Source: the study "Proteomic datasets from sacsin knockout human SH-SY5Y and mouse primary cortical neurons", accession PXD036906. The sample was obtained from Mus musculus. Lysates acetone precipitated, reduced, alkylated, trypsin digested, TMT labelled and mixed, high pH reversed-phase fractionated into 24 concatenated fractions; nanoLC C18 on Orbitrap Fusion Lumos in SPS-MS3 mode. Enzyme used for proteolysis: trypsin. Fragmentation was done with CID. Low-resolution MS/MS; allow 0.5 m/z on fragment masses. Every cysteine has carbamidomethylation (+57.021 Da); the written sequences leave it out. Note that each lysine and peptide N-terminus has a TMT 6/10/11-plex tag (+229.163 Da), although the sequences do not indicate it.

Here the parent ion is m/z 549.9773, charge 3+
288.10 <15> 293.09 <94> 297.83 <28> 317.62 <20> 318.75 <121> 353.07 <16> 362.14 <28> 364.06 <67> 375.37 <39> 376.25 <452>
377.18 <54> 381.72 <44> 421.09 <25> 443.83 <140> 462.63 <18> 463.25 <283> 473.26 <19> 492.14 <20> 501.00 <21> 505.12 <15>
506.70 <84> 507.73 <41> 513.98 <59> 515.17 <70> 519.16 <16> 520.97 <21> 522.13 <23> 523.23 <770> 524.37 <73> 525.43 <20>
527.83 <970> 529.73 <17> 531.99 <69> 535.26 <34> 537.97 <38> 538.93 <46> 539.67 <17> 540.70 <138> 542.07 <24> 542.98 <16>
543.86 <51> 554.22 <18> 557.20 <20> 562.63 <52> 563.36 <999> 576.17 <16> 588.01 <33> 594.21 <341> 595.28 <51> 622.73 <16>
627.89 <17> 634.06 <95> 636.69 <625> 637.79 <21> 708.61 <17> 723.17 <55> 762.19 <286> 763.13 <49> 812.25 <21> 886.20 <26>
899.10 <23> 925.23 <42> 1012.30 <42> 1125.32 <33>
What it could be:
* QYIQYEAFK (prob. 0.99)
Chemical formula: C73[13C]8H120N14[15N]2O20
Monoisotopic mass: 1646.9074 Da
Error: +1.6 ppm
Explained intensity: 78%
Bonds covered: 7 of 8
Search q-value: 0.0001
Residues whose order the peaks leave open: Q1-Y2
Assigned peaks: 362.14 = y4^2+ | 376.25 = y1 | 377.18 = y1 13C | 381.72 = b4^2+ | 443.83 = y5^2+ | 463.25 = b5^2+ | 520.97 = b2 | 523.23 = y2 | 524.37 = y2 13C | 527.83 = b6^2+ | 563.36 = b7^2+ | 594.21 = y3 | 595.28 = y3 13C | 634.06 = b3 | 636.69 = b8^2+ | 723.17 = y4 | 762.19 = b4 | 763.13 = b4 13C | 886.20 = y5 | 925.23 = b5 | 1125.32 = b7